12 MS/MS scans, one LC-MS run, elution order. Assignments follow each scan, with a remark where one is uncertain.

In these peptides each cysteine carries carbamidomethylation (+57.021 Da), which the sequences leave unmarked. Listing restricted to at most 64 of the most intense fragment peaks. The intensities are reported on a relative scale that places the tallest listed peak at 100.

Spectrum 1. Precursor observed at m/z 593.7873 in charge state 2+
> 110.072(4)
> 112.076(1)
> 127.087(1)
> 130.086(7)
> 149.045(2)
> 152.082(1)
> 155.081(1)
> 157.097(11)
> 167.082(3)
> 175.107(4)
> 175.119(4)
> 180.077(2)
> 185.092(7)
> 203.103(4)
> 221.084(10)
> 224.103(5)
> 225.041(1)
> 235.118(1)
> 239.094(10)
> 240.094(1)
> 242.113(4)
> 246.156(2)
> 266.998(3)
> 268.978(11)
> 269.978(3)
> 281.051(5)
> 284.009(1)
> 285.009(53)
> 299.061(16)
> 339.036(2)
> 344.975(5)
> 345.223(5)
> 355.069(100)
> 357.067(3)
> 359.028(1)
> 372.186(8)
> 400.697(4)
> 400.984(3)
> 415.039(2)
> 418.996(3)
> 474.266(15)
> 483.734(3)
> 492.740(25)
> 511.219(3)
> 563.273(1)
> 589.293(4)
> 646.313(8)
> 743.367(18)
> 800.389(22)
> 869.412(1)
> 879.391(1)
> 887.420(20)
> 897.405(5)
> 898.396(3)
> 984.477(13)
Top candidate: TTPSGPGDEVAR (firm)
Intensity explained: 39%; Bond coverage: 10 of 11
Labelled peaks:
m/z 175.107: a(2)
m/z 175.119: y(1)
m/z 185.092: b(2)-H2O
m/z 203.103: b(2)
m/z 224.103: PSG-H2O internal
m/z 242.113: PSG internal
m/z 246.156: y(2)
m/z 345.223: y(3)
m/z 372.186: y(7)^2+
m/z 400.697: y(8)^2+
m/z 474.266: y(4)
m/z 483.734: y(10)-H2O^2+
m/z 492.740: y(10)^2+
m/z 589.293: y(5)
m/z 646.313: y(6)
m/z 743.367: y(7)
m/z 800.389: y(8)
m/z 869.412: y(9)-H2O
m/z 887.420: y(9)
m/z 984.477: y(10)

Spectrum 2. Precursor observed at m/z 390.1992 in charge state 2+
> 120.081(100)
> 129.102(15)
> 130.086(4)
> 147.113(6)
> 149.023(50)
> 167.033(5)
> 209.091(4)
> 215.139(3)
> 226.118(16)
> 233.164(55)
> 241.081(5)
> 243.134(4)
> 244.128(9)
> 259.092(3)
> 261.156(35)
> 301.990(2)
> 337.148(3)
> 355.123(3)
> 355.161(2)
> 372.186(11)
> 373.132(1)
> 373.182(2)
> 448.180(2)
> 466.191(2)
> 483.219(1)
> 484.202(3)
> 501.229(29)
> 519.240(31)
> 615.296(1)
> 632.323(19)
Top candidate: FLEENK (fair); alternatively FIEENK (speculative)
Mass alone cannot separate the I and L versions.
Labelled peaks under the best match:
m/z 120.081: immonium F
m/z 129.102: y(1)-H2O
m/z 130.086: y(1)-NH3
m/z 147.113: y(1)
m/z 215.139: LE-CO internal
m/z 233.164: a(2)
m/z 241.081: EE-H2O internal
m/z 243.134: LE internal
m/z 244.128: y(2)-NH3
m/z 259.092: EE internal
m/z 261.156: b(2)
m/z 355.123: EEN-H2O internal
m/z 372.186: b(3)-H2O
m/z 373.132: EEN internal
m/z 501.229: b(4)-H2O
m/z 519.240: b(4)
m/z 615.296: y(5)-NH3
m/z 632.323: y(5)

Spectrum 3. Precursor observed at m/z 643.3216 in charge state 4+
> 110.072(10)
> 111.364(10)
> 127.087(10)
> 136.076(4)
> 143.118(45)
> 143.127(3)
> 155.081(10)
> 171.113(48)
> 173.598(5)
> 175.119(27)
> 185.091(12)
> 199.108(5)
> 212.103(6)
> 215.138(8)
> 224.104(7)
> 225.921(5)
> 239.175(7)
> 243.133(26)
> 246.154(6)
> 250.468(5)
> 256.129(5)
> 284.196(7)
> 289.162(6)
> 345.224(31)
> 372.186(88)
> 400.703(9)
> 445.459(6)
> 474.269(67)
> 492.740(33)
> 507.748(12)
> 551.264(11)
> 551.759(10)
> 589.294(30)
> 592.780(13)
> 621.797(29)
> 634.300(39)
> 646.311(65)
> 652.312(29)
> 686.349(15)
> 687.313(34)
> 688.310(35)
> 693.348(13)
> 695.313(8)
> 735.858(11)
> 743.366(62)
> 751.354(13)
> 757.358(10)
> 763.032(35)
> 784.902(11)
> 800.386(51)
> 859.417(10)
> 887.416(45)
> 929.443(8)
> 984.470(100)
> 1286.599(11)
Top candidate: GLIPTGSGRHPSHSTTPSGPGDEVAR (good)
Intensity explained: 67%; Bond coverage: 12 of 25
Labelled peaks:
m/z 110.072: immonium H
m/z 127.087: GP-CO internal
m/z 143.118: a(2)
m/z 155.081: GP internal
m/z 171.113: b(2)
m/z 175.119: y(1)
m/z 185.091: PS internal
m/z 199.108: PT internal
m/z 212.103: GPG internal
m/z 246.154: y(2)
m/z 256.129: PTG internal
m/z 284.196: b(3)
m/z 345.224: y(3)
m/z 372.186: y(7)^2+
m/z 400.703: y(8)^2+
m/z 474.269: y(4)
m/z 492.740: y(10)^2+
m/z 589.294: y(5)
m/z 646.311: y(6)
m/z 743.366: y(7)
m/z 763.032: y(23)^3+
m/z 784.902: b(16)-H2O^2+
m/z 800.386: y(8)
m/z 887.416: y(9)
m/z 984.470: y(10)

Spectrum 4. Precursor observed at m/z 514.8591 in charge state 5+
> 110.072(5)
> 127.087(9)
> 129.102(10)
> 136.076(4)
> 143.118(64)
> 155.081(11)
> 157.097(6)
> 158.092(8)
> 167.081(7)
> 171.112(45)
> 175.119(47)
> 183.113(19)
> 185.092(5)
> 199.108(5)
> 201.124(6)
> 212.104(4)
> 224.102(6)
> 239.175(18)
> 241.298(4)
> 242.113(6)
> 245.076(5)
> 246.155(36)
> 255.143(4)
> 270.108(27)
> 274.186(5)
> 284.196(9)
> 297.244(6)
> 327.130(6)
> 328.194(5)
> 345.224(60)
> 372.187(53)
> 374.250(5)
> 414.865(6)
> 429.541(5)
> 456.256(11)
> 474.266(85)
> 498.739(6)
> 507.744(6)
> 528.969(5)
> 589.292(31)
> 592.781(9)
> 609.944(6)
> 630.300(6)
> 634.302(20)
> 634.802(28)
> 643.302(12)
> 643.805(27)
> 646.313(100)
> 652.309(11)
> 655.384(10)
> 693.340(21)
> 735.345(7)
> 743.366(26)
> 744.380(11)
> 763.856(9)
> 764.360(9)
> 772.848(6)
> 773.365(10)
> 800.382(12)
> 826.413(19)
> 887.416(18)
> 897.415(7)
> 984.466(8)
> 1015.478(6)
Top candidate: GLIPTGSGRHPSHSTTPSGPGDEVAR (good)
Intensity explained: 68%; Bond coverage: 12 of 25
Labelled peaks:
m/z 110.072: immonium H
m/z 127.087: GP-CO internal
m/z 143.118: a(2)
m/z 155.081: GP internal
m/z 157.097: PS-CO internal
m/z 158.092: y(1)-NH3
m/z 167.081: PS-H2O internal
m/z 171.112: b(2)
m/z 175.119: y(1)
m/z 185.092: PS internal
m/z 199.108: PT internal
m/z 212.104: GPG internal
m/z 224.102: PSG-H2O internal
m/z 242.113: PSG internal
m/z 245.076: DE internal
m/z 246.155: y(2)
m/z 270.108: PGD internal
m/z 284.196: b(3)
m/z 327.130: GPGD internal
m/z 328.194: y(3)-NH3
m/z 345.224: y(3)
m/z 372.187: y(7)^2+
m/z 456.256: y(4)-H2O
m/z 474.266: y(4)
m/z 589.292: y(5)
m/z 646.313: y(6)
m/z 743.366: y(7)
m/z 800.382: y(8)
m/z 887.416: y(9)
m/z 984.466: y(10)

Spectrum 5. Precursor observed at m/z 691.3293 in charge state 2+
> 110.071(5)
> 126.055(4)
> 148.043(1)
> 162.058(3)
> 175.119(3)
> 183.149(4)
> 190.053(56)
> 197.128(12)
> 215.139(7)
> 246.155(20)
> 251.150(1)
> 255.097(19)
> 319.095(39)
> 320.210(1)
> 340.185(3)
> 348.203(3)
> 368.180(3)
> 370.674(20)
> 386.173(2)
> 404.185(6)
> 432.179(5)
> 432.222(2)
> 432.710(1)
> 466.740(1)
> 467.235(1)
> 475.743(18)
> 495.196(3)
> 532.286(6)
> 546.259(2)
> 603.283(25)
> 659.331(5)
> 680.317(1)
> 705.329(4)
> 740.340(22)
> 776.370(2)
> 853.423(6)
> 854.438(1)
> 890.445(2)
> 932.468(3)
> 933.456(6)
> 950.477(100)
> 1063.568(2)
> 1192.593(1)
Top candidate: (ac)-M(ox)EIPIHGNGEAR (firm)
Intensity explained: 89%; Bond coverage: 10 of 11
Labelled peaks:
m/z 110.071: immonium H
m/z 162.058: a(1)
m/z 175.119: y(1)
m/z 190.053: b(1)
m/z 246.155: y(2)
m/z 251.150: IH internal
m/z 255.097: b(2)-CH4SO
m/z 319.095: b(2)
m/z 340.185: EIP internal
m/z 348.203: PIH internal
m/z 368.180: b(3)-CH4SO
m/z 370.674: y(7)^2+
m/z 404.185: a(3)
m/z 432.179: b(3)
m/z 432.222: y(4)
m/z 466.740: y(9)-H2O^2+
m/z 475.743: y(9)^2+
m/z 532.286: y(10)^2+
m/z 546.259: y(5)
m/z 603.283: y(6)
m/z 659.331: precursor-CH4SO^2+
m/z 740.340: y(7)
m/z 853.423: y(8)
m/z 932.468: y(9)-H2O
m/z 933.456: y(9)-NH3
m/z 950.477: y(9)
m/z 1063.568: y(10)
m/z 1192.593: y(11)

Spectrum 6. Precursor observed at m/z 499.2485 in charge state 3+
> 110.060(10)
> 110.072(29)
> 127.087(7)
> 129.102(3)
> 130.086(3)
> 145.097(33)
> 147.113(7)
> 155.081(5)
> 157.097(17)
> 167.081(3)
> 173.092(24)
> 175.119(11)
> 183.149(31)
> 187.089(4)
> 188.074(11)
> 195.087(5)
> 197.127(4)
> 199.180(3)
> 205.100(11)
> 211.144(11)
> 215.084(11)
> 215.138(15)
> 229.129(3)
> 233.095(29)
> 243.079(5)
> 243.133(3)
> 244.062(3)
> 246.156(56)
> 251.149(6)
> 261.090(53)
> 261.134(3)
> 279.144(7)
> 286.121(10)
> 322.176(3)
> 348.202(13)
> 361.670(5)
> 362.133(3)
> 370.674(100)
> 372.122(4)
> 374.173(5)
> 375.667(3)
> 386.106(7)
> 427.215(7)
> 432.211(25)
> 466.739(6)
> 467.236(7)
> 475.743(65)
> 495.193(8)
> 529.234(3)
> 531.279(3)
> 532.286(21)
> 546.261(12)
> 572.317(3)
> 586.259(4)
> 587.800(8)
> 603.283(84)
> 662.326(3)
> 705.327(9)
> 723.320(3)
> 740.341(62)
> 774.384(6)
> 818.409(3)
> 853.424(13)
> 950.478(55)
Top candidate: ATMEIPIHGNGEAR (firm)
Intensity explained: 83%; Bond coverage: 9 of 13
Labelled peaks:
m/z 110.072: immonium H
m/z 145.097: a(2)
m/z 155.081: b(2)-H2O
m/z 173.092: b(2)
m/z 175.119: y(1)
m/z 183.149: IP-CO internal
m/z 195.087: HG internal
m/z 205.100: TM-CO internal
m/z 211.144: IP internal
m/z 215.084: TM-H2O internal
m/z 215.138: EI-CO internal
m/z 229.129: y(2)-NH3
m/z 233.095: TM internal
m/z 243.079: ME-H2O internal
m/z 243.133: EI internal
m/z 246.156: y(2)
m/z 251.149: IH internal
m/z 261.090: ME internal
m/z 286.121: b(3)-H2O
m/z 348.202: PIH internal
m/z 361.670: y(7)-H2O^2+
m/z 370.674: y(7)^2+
m/z 374.173: MEI internal
m/z 427.215: y(8)^2+
m/z 466.739: b(9)-H2O^2+
m/z 475.743: b(9)^2+
m/z 529.234: y(5)-NH3
m/z 532.286: y(10)^2+
m/z 546.261: b(5)
m/z 586.259: y(6)-NH3
m/z 587.800: y(11)-H2O^2+
m/z 603.283: y(6)
m/z 662.326: y(12)^2+
m/z 723.320: y(7)-NH3
m/z 740.341: y(7)
m/z 853.424: y(8)
m/z 950.478: b(9)

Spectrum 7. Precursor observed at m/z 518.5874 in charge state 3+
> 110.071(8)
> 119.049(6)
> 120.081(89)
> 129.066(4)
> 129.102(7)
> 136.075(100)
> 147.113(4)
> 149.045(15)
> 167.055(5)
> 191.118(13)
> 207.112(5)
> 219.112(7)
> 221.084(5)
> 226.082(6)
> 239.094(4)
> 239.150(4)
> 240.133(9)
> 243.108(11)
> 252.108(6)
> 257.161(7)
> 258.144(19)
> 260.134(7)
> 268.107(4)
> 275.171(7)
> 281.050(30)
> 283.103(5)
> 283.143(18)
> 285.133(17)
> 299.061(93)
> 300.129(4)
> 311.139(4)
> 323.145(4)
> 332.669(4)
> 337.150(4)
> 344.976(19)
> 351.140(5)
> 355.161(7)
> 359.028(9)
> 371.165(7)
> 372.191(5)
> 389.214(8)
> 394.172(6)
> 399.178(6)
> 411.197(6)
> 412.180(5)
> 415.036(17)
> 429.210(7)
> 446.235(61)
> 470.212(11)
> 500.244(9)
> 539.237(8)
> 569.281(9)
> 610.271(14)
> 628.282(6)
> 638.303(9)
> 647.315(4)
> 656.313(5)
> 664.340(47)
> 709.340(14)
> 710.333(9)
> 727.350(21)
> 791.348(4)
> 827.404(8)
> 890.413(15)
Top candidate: FHNAVSAYFAGNQK (firm)
Intensity explained: 64%; Bond coverage: 11 of 13
Labelled peaks:
m/z 110.071: immonium H
m/z 120.081: immonium F
m/z 129.066: AG internal
m/z 129.102: y(1)-H2O
m/z 136.075: immonium Y
m/z 147.113: y(1)
m/z 191.118: FA-CO internal
m/z 219.112: FA internal
m/z 243.108: NQ internal
m/z 252.108: HN internal
m/z 257.161: y(2)-H2O
m/z 258.144: y(2)-NH3
m/z 275.171: y(2)
m/z 283.143: YF-CO internal
m/z 285.133: b(2)
m/z 300.129: GNQ internal
m/z 311.139: YF internal
m/z 323.145: HNA internal
m/z 371.165: AGNQ internal
m/z 372.191: y(3)-NH3
m/z 389.214: y(3)
m/z 399.178: b(3)
m/z 429.210: y(4)-NH3
m/z 446.235: y(4)
m/z 470.212: b(4)
m/z 500.244: y(5)-NH3
m/z 569.281: b(5)
m/z 638.303: b(6)-H2O
m/z 647.315: y(6)-NH3
m/z 656.313: b(6)
m/z 664.340: y(6)
m/z 709.340: b(7)-H2O
m/z 727.350: b(7)
m/z 827.404: y(7)
m/z 890.413: b(8)

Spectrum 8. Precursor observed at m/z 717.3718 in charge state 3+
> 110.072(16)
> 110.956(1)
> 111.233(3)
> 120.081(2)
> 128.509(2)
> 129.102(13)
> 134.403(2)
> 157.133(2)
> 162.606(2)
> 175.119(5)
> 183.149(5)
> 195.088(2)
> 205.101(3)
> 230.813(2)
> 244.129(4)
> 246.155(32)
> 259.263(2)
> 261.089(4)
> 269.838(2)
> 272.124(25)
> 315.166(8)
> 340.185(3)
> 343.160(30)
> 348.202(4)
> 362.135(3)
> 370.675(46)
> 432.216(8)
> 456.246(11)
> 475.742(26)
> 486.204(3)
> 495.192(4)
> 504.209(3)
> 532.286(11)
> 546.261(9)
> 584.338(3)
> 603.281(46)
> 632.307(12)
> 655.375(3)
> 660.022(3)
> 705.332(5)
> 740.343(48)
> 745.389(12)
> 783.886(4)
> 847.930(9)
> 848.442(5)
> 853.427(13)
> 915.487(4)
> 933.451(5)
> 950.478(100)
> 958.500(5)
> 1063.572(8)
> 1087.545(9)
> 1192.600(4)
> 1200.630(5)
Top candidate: DGILGKAATMEIPIHGNGEAR (firm)
Intensity explained: 75%; Bond coverage: 14 of 20
Labelled peaks:
m/z 110.072: immonium H
m/z 175.119: y(1)
m/z 195.088: HG internal
m/z 244.129: AAT internal
m/z 246.155: y(2)
m/z 261.089: ME internal
m/z 340.185: EIP internal
m/z 348.202: PIH internal
m/z 362.135: TME internal
m/z 370.675: y(7)^2+
m/z 432.216: y(4)
m/z 456.246: b(5)
m/z 475.742: y(9)^2+
m/z 532.286: y(10)^2+
m/z 546.261: y(5)
m/z 584.338: b(6)
m/z 603.281: y(6)
m/z 655.375: b(7)
m/z 660.022: y(19)^3+
m/z 740.343: y(7)
m/z 783.886: y(15)^2+
m/z 847.930: y(16)^2+
m/z 853.427: y(8)
m/z 933.451: y(9)-NH3
m/z 950.478: y(9)
m/z 958.500: b(10)
m/z 1063.572: y(10)
m/z 1087.545: b(11)
m/z 1192.600: y(11)
m/z 1200.630: b(12)

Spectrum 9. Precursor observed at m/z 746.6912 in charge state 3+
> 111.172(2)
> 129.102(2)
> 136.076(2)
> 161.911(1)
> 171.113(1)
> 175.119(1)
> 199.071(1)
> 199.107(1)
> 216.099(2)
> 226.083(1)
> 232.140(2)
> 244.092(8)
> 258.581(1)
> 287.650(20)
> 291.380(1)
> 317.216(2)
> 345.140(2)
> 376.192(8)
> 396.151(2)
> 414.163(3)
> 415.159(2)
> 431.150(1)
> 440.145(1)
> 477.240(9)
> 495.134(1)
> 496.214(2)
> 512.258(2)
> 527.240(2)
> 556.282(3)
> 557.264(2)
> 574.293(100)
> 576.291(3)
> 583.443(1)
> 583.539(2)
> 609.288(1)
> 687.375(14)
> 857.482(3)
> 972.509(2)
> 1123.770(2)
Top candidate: NETSIVSGGYGGSGDGLIPTGSGR (good)
Intensity explained: 86%; Bond coverage: 10 of 23
Labelled peaks:
m/z 136.076: immonium Y
m/z 171.113: GL internal
m/z 175.119: y(1)
m/z 199.107: PT internal
m/z 216.099: a(2)
m/z 226.083: b(2)-H2O
m/z 232.140: y(2)
m/z 244.092: b(2)
m/z 287.650: y(6)^2+
m/z 345.140: b(3)
m/z 376.192: y(4)
m/z 414.163: b(4)-H2O
m/z 477.240: y(5)
m/z 527.240: b(5)-H2O
m/z 556.282: y(6)-H2O
m/z 557.264: y(6)-NH3
m/z 574.293: y(6)
m/z 687.375: y(7)
m/z 857.482: y(9)
m/z 972.509: y(10)

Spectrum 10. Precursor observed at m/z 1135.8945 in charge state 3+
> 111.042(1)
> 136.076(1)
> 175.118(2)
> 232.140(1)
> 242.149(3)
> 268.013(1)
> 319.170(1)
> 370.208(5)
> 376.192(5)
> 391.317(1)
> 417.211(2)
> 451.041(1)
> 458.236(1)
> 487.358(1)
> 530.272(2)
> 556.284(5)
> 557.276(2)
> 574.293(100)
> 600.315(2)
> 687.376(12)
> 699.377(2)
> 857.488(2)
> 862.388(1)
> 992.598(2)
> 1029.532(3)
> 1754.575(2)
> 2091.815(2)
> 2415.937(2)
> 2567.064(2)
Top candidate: LQQVMVSGPNLNETSIVSGGYGGSGDGLIPTGSGR as its M+1 isotope (good)
Intensity explained: 86%; Bond coverage: 12 of 34
Labelled peaks:
m/z 136.076: immonium Y
m/z 175.118: y(1)
m/z 232.140: y(2)
m/z 242.149: b(2)
m/z 319.170: y(3)
m/z 370.208: b(3)
m/z 376.192: y(4)
m/z 556.284: y(6)-H2O
m/z 574.293: y(6)
m/z 600.315: b(5)
m/z 687.376: y(7)
m/z 699.377: b(6)
m/z 857.488: y(9)
m/z 1029.532: y(11)

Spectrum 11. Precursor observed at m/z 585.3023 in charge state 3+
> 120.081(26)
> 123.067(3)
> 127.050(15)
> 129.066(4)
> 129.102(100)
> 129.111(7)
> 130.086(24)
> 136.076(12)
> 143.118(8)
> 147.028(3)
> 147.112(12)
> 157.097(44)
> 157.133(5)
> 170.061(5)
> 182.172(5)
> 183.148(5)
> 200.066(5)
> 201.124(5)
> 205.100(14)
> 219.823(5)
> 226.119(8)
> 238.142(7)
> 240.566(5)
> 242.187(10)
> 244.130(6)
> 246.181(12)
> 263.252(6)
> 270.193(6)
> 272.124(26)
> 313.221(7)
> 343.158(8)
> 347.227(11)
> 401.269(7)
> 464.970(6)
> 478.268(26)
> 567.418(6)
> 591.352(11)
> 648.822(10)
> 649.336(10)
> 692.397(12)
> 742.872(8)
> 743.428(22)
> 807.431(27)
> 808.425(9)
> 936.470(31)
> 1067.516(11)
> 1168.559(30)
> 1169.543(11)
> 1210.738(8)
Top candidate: (carb)-TLVTKTMEDTLMTVK (good)
Intensity explained: 48%; Bond coverage: 11 of 14
Labelled peaks:
m/z 129.102: y(1)-H2O
m/z 130.086: y(1)-NH3
m/z 147.112: y(1)
m/z 246.181: y(2)
m/z 347.227: y(3)
m/z 478.268: y(4)
m/z 591.352: y(5)
m/z 648.822: y(11)^2+
m/z 692.397: y(6)
m/z 807.431: y(7)
m/z 936.470: y(8)
m/z 1067.516: y(9)
m/z 1168.559: y(10)

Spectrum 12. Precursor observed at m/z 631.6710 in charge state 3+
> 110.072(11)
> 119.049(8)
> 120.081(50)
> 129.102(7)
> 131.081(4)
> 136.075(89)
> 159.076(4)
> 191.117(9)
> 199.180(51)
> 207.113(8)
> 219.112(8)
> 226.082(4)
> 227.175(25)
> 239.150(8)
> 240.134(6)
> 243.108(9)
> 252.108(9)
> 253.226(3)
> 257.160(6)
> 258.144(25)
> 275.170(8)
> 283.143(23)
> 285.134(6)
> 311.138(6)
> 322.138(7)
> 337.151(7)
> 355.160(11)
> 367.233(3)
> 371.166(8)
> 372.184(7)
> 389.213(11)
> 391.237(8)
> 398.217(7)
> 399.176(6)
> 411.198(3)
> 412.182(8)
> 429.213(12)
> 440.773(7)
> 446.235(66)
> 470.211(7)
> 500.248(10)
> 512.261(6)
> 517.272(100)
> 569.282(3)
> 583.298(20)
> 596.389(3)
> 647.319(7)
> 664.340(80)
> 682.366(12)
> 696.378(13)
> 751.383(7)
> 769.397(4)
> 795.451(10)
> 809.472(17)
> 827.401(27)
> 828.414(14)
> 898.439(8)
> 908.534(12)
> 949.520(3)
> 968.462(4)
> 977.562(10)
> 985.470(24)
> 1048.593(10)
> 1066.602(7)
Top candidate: LLLFHNAVSAYFAGNQK (firm)
Intensity explained: 81%; Bond coverage: 10 of 16
Labelled peaks:
m/z 110.072: immonium H
m/z 120.081: immonium F
m/z 129.102: y(1)-H2O
m/z 131.081: SA-CO internal
m/z 136.075: immonium Y
m/z 159.076: SA internal
m/z 191.117: FA-CO internal
m/z 199.180: a(2)
m/z 219.112: FA internal
m/z 227.175: b(2)
m/z 243.108: NQ internal
m/z 252.108: HN internal
m/z 257.160: y(2)-H2O
m/z 258.144: y(2)-NH3
m/z 275.170: y(2)
m/z 283.143: YF-CO internal
m/z 285.134: FH internal
m/z 311.138: YF internal
m/z 322.138: SAY internal
m/z 371.166: AGNQ internal
m/z 372.184: y(3)-NH3
m/z 389.213: y(3)
m/z 398.217: LFH internal
m/z 399.176: FHN internal
m/z 446.235: y(4)
m/z 470.211: FHNA internal
m/z 500.248: y(5)-NH3
m/z 512.261: LFHN internal
m/z 517.272: y(5)
m/z 569.282: y(11)-H2O^2+
m/z 647.319: y(6)-NH3
m/z 664.340: y(6)
m/z 809.472: b(7)
m/z 827.401: y(7)
m/z 898.439: y(8)
m/z 908.534: b(8)
m/z 977.562: b(9)-H2O
m/z 985.470: y(9)
m/z 1048.593: b(10)-H2O
m/z 1066.602: b(10)

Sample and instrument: Source organism: Homo sapiens. The experiment used HCD for fragmentation.